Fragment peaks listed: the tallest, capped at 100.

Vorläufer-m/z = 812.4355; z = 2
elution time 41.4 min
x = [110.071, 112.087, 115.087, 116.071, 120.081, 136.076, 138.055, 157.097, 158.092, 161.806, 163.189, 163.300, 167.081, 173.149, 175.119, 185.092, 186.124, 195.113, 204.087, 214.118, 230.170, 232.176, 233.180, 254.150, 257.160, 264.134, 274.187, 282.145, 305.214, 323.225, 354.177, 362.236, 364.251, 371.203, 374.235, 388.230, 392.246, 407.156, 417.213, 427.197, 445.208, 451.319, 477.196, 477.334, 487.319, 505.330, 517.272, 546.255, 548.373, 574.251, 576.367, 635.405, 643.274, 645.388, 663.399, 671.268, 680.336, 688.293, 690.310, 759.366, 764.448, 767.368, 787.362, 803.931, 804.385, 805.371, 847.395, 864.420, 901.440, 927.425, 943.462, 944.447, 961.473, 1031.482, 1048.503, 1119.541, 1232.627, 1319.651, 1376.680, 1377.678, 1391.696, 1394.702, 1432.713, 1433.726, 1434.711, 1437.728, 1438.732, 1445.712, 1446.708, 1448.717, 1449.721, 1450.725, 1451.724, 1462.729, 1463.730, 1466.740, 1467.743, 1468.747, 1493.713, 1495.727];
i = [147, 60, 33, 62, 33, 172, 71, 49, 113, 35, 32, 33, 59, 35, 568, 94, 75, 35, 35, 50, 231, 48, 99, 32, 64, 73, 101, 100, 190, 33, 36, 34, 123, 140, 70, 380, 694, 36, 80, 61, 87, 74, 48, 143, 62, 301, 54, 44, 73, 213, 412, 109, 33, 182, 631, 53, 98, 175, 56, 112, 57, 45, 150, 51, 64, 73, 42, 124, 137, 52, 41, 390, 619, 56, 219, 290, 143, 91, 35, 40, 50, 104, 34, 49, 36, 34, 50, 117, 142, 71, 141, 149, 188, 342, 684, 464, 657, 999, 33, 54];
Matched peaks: y1 175.119 | y2 274.187 | y3 388.230 | y4 517.272 | y5 680.336 | y6 767.368 | y7 864.420 | y8 961.473 | y9 1048.503 | y10 1119.541 | y11 1232.627 | b1 392.246 | b2 505.330 | b3 576.367 | b4 663.399 | y1-NH3 158.092 | y2-NH3 257.160 | y3-NH3 371.203 | y7-NH3 847.395 | y8-H2O 943.462 | y8-NH3 944.447 | y9-NH3 1031.482 | b2-H2O 487.319 | b4-H2O 645.388 | a1 364.251 | a2 477.334 | a3 548.373 | a4 635.405 | internal SP-CO 157.097 | internal SP-H2O 167.081 | internal SP 185.092 | internal NV-CO 186.124 | internal PP 195.113 | internal NV 214.118 | internal SPP-H2O 264.134 | internal SPP 282.145 | internal YEN 407.156 | internal PPSY 445.208 | internal PSYE 477.196 | internal PPSYE 574.251 | internal PPSYEN 688.293 | internal PSYENV 690.310 | imm R-NH3 112.087 | imm Y 136.076 | intact tag 305.214
Top candidate: (tmtpro)-SIASPPSYENVR
Probability correct: 0.99
Chemical formula: C65[13C]7H115N17[15N]2O23 | Matched intensity: 54% | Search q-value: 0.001 | Specificity: one end was not made by the enzyme | Stretches of unproven order: none

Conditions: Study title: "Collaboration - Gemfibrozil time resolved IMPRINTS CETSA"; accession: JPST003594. The sample is from Homo sapiens. The sample: strain: PC3; fraction: 7. The protease used was trypsin. Measured on Q Exactive (HCD).